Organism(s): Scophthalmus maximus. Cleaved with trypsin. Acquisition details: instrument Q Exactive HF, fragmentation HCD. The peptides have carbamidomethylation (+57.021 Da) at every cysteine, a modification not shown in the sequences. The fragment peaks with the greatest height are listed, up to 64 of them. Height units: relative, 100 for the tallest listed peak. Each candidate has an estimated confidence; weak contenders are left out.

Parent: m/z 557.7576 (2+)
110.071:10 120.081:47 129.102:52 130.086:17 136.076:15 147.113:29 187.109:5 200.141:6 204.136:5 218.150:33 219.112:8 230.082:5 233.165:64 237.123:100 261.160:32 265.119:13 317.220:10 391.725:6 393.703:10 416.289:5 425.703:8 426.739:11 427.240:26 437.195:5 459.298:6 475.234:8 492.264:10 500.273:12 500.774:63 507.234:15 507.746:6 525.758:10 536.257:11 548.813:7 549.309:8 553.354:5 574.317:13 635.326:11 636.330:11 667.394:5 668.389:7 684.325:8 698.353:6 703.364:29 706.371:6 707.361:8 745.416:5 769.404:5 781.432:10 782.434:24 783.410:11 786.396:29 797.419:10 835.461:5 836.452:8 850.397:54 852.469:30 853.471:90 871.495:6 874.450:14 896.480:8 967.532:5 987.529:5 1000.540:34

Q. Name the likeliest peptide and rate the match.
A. TYM[Oxidation]EDLQAK
How sure: confident, 99%

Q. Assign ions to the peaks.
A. 129.10 = y1-H2O+ | 130.09 = y1-NH3+ | 136.08 = imm Y | 147.11 = y1+ | 200.14 = y2-H2O+ | 218.15 = y2+ | 237.12 = a2+ | 265.12 = b2+ | 393.70 = y7-CH4SO++ | 425.70 = y7++ | 459.30 = y4+ | 475.23 = y8-CH4SO++ | 507.23 = y8++ | 525.76 = p-CH4SO++ | 574.32 = y5+ | 703.36 = y6+ | 786.40 = y7-CH4SO+ | 850.40 = y7+

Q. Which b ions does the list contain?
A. b2.